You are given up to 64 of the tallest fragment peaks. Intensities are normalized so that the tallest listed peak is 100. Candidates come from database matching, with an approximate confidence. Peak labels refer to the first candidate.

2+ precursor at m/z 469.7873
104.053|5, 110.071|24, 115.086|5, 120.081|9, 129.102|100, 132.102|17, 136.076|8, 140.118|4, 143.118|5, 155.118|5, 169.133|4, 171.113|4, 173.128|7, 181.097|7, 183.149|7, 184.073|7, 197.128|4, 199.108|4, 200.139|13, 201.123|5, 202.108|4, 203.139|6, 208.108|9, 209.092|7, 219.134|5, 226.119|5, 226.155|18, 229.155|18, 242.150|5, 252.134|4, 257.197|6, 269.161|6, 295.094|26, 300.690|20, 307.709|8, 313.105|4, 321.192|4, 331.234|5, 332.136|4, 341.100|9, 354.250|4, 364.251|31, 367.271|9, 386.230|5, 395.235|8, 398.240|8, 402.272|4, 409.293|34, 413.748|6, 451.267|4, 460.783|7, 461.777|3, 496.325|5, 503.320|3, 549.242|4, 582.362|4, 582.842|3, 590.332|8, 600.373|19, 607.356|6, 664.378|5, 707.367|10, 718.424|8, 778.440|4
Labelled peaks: 132.102 y1 +L | 203.139 y2 +A | 331.234 y3 +K | 402.272 y4 +A | 503.320 y5 +T | 600.373 y6 +P | 300.690 y6++ | 226.119 b2 +QP | 582.362 y6-H2O | 208.108 b2-H2O | 209.092 b2-NH3 | 321.192 b3-H2O | 590.332 b6-H2O | 718.424 b7-H2O | 395.235 b8-H2O++ | 460.783 parent-H2O++ | 398.240 int. PTAK
Candidate peptides:
#1 QPLPTAKAL (prob. 99%)
Modified residues: none
Elemental formula: C43H75N11O12
Monoisotopic mass: 937.5597 Da
Precursor error: +0.4 ppm
Backbone bonds with an ion: 7 of 8
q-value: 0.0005
Stretches of unproven order: Q1-P2

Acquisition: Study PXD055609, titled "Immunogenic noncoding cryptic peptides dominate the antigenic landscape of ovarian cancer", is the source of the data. The material is from Homo sapiens. The study asks whether HLA class I presents immunogenic cryptic peptides from noncoding genomic regions in ovarian cancer. HLA-I immunopeptidomics combined with RNA sequencing was applied to five metastatic ovarian tumors, and prioritized cryptic peptides were tested for stimulation of autologous CD8+ T cells. There was no protease digestion in this experiment. Fragmentation was carried out by HCD, with Orbitrap Eclipse as the instrument.